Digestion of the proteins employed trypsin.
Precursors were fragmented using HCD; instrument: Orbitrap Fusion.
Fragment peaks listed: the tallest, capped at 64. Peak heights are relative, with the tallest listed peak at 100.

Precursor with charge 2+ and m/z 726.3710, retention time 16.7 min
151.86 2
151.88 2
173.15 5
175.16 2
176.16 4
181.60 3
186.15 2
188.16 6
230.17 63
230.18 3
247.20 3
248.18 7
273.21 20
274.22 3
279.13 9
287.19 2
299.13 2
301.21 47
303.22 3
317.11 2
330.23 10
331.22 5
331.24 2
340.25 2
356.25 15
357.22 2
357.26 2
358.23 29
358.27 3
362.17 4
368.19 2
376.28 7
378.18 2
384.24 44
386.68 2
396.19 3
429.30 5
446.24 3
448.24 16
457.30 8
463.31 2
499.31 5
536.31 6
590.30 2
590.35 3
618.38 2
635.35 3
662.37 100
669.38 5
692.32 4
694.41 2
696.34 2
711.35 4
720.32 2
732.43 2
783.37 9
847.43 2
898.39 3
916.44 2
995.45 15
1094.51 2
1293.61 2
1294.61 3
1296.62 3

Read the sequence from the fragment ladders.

The precursor appears at m/z 726.3710 with charge 2+; its neutral mass is 1450.727 Da.

y series, read from the C-terminus, starting from water plus a proton (19.018):
y1 376.28: +357.26 = K(+229.16)
y2 536.31: +160.03 = C(+57.02)
y3 696.34: +160.03 = C(+57.02)
y4 783.37: +87.03 = S
y5 898.39: +115.02 = D
y6 995.45: +97.06 = P
y7 1094.51: +99.06 = V
Step from the last y ion to MH+: 357.22 = Q with the terminal +229.16

For the b series, read from the N-terminus and start from a proton (1.007):
b1 358.23: +357.22 = Q with the terminal +229.16
b2 457.30: +99.07 = V
b4 669.38: +212.08 = a gap that fits D + P (order open)
b6 916.44: +247.06 = a gap that fits C(+57.02) + S (order open)
Whole peptide (MH+, less water) minus the last b ion: 517.28 = a gap that fits C(+57.02) + K(+229.16) (order open)

Matched peptide: [TMT6plex]-QVPDSC[Carbamidomethyl]C[Carbamidomethyl]K[TMT6plex]. Calculated mass: 1450.731 Da.

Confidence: 99%
Explained peaks: 230.17 is cleaved tag; 358.23 is b1; 995.45 is y6; 330.23 is a1; 783.37 is y4; 457.30 is b2; 376.28 is y1; 536.31 is y2; 669.38 is b4; 429.30 is a2; 358.27 is y1-H2O; 898.39 is y5; 1094.51 is y7; 696.34 is y3; 916.44 is b6